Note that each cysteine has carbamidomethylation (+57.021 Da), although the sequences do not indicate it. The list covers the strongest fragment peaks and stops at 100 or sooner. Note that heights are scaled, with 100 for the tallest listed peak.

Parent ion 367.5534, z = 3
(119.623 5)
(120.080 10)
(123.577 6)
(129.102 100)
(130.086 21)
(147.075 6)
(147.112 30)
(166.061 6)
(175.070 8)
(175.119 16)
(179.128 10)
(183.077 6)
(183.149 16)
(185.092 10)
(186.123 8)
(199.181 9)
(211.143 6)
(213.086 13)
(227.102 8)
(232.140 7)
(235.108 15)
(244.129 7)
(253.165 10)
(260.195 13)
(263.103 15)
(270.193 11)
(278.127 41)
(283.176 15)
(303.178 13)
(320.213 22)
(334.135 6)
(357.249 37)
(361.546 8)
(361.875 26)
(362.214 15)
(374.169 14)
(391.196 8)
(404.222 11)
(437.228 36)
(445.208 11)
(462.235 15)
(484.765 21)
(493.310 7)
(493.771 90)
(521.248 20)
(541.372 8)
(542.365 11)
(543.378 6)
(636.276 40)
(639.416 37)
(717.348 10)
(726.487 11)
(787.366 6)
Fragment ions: 147.11 y1; 260.20 y2; 357.25 y3; 179.13 y3^2+; 542.37 y5; 639.42 y6; 320.21 y6^2+; 244.13 b2; 391.20 b3; 462.24 b4; 129.10 y1-18; 130.09 y1-17; 227.10 b2-17; 374.17 b3-17; 445.21 b4-17; 361.55 precursor-18^3+; 361.88 precursor-17^3+; 283.18 internal PGK; 493.31 internal PGKPL; 120.08 F immonium
Leading candidate: KDFAPGKPLK
Confidence in the match: 99%
Close rivals: nothing close
Molecular formula: C52H85N13O13; Calculated mass: 1099.6390 Da; Intensity explained: 45%; Cleavages seen: 7 of 9; Measured neutral mass: 1099.638 Da; Order taken from the database: K1-D2, G6-K7

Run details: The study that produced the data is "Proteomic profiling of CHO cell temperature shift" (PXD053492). The biological material was derived from Cricetulus griseus. The study asks how lowering culture temperature changes the proteome of a monoclonal antibody-producing CHO-K1 cell line. Shake-flask cultures were grown at 37 °C, and after 48 h some flasks were shifted to 31 °C while the others stayed at 37 °C. Cells were sampled for label-free LC-MS/MS proteomics. Conditions of this sample: strain: CHO-K1 (monoclonal antibody producing); material: cells; medium: SFM-II; treatment: temperature shift to 31 °C. Proteins were cut into peptides with trypsin. Precursors were fragmented using HCD; instrument: Orbitrap Eclipse.